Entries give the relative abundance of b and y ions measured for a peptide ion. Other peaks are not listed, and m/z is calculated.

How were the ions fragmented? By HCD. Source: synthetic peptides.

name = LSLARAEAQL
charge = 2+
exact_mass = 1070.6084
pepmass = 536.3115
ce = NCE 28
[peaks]
132.102;44 = y(1)
201.123;55 = b(2)
260.160;21 = y(2)
314.207;6 = b(3)
331.198;10 = y(3)
371.216;6 = b(7)++
385.245;3 = b(4)
406.735;17 = b(8)++
436.253;4 = y(8)++
470.764;81 = b(9)++
479.769;7 = y(9)++
531.277;3 = y(5)
541.346;10 = b(5)
612.383;7 = b(6)
687.378;13 = y(6)
741.425;66 = b(7)
758.416;50 = y(7)
812.462;100 = b(8)
871.500;48 = y(8)
940.521;75 = b(9)
958.532;50 = y(9)
//

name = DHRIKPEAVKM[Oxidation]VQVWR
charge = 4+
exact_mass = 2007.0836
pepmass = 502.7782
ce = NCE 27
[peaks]
175.119;40 = y(1)
253.093;10 = b(2)
325.690;68 = b(5)++
361.198;27 = y(2)
374.217;10 = b(6)++
409.194;7 = b(3)
417.718;6 = y(6)++
438.738;12 = b(7)++
441.240;10 = b(11)+++
453.580;100 = y(11)+++
460.267;56 = y(3)
481.766;8 = y(7)++
496.278;26 = y(12)+++
516.949;11 = b(13)+++
522.278;13 = b(4)
523.791;15 = b(9)++
531.300;12 = y(8)++
549.971;7 = b(14)+++
566.818;25 = y(9)++
586.007;6 = y(14)+++
587.838;32 = b(10)++
588.325;60 = y(4)
631.340;21 = y(10)++
650.373;30 = b(5)
679.866;64 = y(11)++
687.394;21 = y(5)
834.429;6 = y(6)
//

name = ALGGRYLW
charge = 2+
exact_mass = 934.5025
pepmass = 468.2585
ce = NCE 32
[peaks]
185.128;9 = b(2)
205.097;6 = y(1)
228.140;1 = b(5)++
242.150;1 = b(3)
318.181;2 = y(2)
432.740;1 = y(7)++
455.272;2 = b(5)
481.245;1 = y(3)
618.336;4 = b(6)
637.346;1 = y(4)
694.367;5 = y(5)
731.420;5 = b(7)
751.389;100 = y(6)
864.473;4 = y(7)
//

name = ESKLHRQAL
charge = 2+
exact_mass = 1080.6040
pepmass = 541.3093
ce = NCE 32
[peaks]
132.102;6 = y(1)
433.272;29 = y(7)++
440.243;27 = b(7)++
475.762;29 = b(8)++
476.788;30 = y(8)++
487.299;32 = y(4)
624.358;100 = y(5)
737.442;64 = y(6)
//

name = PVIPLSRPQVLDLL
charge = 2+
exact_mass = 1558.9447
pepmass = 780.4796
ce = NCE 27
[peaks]
132.102;1 = y(1)
197.128;86 = b(2)
245.186;5 = y(2)
310.213;51 = b(3)
360.213;1 = y(3)
407.265;2 = b(4)
473.297;1 = y(4)
494.801;1 = b(9)++
520.349;1 = b(5)
544.335;3 = b(10)++
572.365;1 = y(5)
600.877;4 = b(11)++
607.381;1 = b(6)
625.877;11 = y(11)++
658.390;22 = b(12)++
682.419;12 = y(12)++
714.932;11 = b(13)++
763.482;4 = b(7)
797.477;2 = y(7)
953.578;1 = y(8)
988.594;1 = b(9)
1040.610;4 = y(9)
1087.662;3 = b(10)
1153.694;3 = y(10)
1200.746;3 = b(11)
1250.747;100 = y(11)
1315.773;4 = b(12)
1363.831;11 = y(12)
1428.857;1 = b(13)
1462.899;1 = y(13)
//

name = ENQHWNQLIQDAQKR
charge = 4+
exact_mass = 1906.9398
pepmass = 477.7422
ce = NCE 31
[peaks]
175.119;21 = y(1)
244.093;4 = b(2)
251.658;16 = y(4)++
303.214;12 = y(2)
309.172;9 = y(5)++
373.201;49 = y(6)++
405.170;3 = b(6)++
429.743;100 = y(7)++
431.272;10 = y(3)
469.199;3 = b(7)++
486.285;41 = y(8)++
502.310;31 = y(4)
512.939;4 = y(12)+++
582.283;3 = b(9)++
607.336;4 = y(10)++
617.337;74 = y(5)
700.376;5 = y(11)++
745.395;83 = y(6)
809.333;4 = b(6)
858.479;20 = y(7)
971.563;4 = y(8)
//

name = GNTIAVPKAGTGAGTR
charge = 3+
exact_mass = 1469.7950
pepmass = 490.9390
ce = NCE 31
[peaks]
172.072;9 = b(2)
175.119;5 = y(1)
273.119;13 = b(3)
333.188;2 = y(3)
409.728;6 = y(9)++
458.254;100 = y(10)++
461.247;5 = y(5)
507.788;10 = y(11)++
534.296;2 = b(12)++
543.307;25 = y(12)++
562.294;2 = y(6)
598.325;1 = b(14)++
599.849;10 = y(13)++
619.316;14 = y(7)
650.373;7 = y(14)++
690.353;29 = y(8)
818.448;7 = y(9)
915.501;24 = y(10)
//

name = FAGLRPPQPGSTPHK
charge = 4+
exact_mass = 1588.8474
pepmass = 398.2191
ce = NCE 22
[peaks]
147.113;7 = y(1)
191.116;58 = y(3)++
219.113;35 = b(2)
276.134;1 = b(3)
284.172;4 = y(2)
321.690;4 = b(6)++
362.193;65 = y(7)++
370.216;1 = b(7)++
381.224;19 = y(3)
389.218;11 = b(4)
401.219;1 = y(11)+++
434.245;16 = b(8)++
457.921;23 = y(13)+++
481.600;10 = y(14)+++
482.272;7 = y(4)
511.283;4 = b(10)++
523.275;4 = y(10)++
545.319;4 = b(5)
554.799;3 = b(11)++
569.304;8 = y(5)
601.325;9 = y(11)++
626.326;14 = y(6)
657.867;4 = y(12)++
686.378;7 = y(13)++
723.378;100 = y(7)
867.484;6 = b(8)
//

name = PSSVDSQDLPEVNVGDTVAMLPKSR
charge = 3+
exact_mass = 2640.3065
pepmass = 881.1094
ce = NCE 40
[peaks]
175.119;72 = y(1)
185.092;31 = b(2)
262.151;16 = y(2)
272.124;24 = b(3)
371.193;9 = b(4)
486.219;45 = b(5)
487.299;100 = y(4)
600.383;36 = y(5)
701.310;10 = b(7)
731.423;33 = y(6)
802.460;87 = y(7)
816.337;51 = b(8)
901.529;19 = y(8)
929.421;29 = b(9)
1002.576;47 = y(9)
1117.603;17 = y(10)
1155.516;13 = b(11)
1174.625;67 = y(11)
1185.602;10 = y(22)++
1273.693;20 = y(12)
//

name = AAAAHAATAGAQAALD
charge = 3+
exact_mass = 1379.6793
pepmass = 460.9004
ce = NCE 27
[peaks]
134.045;24 = y(1)
143.081;24 = b(2)
247.129;4 = y(2)
247.130;4 = b(6)++
432.720;6 = b(11)++
496.749;17 = b(12)++
532.268;13 = b(13)++
567.786;17 = b(14)++
619.810;100 = y(14)++
624.328;8 = b(15)++
655.328;36 = y(15)++
793.395;3 = b(10)
//

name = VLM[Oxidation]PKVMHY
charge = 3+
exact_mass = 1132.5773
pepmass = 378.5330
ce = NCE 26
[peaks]
182.081;9 = y(1)
213.160;4 = b(2)
319.140;10 = y(2)
339.176;1 = y(5)++
360.195;2 = b(3)
387.702;18 = y(6)++
450.181;4 = y(3)
461.220;41 = y(7)++
476.759;1 = b(8)++
517.762;100 = y(8)++
549.249;7 = y(4)
677.344;3 = y(5)
774.397;80 = y(6)
815.452;1 = b(7)
921.432;1 = y(7)
//

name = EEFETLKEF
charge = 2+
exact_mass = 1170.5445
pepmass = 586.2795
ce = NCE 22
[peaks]
166.086;67 = y(1)
259.092;53 = b(2)
295.129;23 = y(2)
406.161;8 = b(3)
423.224;70 = y(3)
457.237;46 = y(7)++
503.740;11 = b(8)++
535.203;8 = b(4)
536.308;39 = y(4)
636.251;6 = b(5)
637.356;100 = y(5)
749.335;13 = b(6)
766.398;53 = y(6)
877.430;8 = b(7)
913.467;87 = y(7)
1006.473;33 = b(8)
1042.509;5 = y(8)
//

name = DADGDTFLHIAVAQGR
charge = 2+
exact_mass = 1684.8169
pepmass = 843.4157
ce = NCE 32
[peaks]
175.119;6 = y(1)
187.071;10 = b(2)
232.140;7 = y(2)
302.098;7 = b(3)
359.120;5 = b(4)
360.199;8 = y(3)
426.246;19 = y(8)++
431.236;32 = y(4)
474.147;8 = b(5)
482.788;6 = y(9)++
530.305;21 = y(5)
556.322;5 = y(10)++
575.194;13 = b(6)
601.342;85 = y(6)
606.846;20 = y(11)++
664.359;5 = y(12)++
692.870;29 = y(13)++
714.426;66 = y(7)
722.263;13 = b(7)
750.384;13 = y(14)++
785.902;15 = y(15)++
835.347;10 = b(8)
851.485;100 = y(8)
964.569;42 = y(9)
972.406;25 = b(9)
1085.490;13 = b(10)
1111.637;20 = y(10)
1156.527;10 = b(11)
1212.685;10 = y(11)
1255.595;7 = b(12)
1326.632;3 = b(13)
1327.712;4 = y(12)
1384.733;4 = y(13)
1454.691;1 = b(14)
1499.760;3 = y(14)
1511.713;1 = b(15)
//

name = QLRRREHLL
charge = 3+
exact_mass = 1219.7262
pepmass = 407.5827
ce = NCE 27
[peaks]
132.102;47 = y(1)
245.186;31 = y(2)
355.730;100 = b(5)++
382.245;32 = y(3)
412.248;39 = y(6)++
420.252;21 = b(6)++
488.781;100 = b(7)++
545.323;52 = b(8)++
//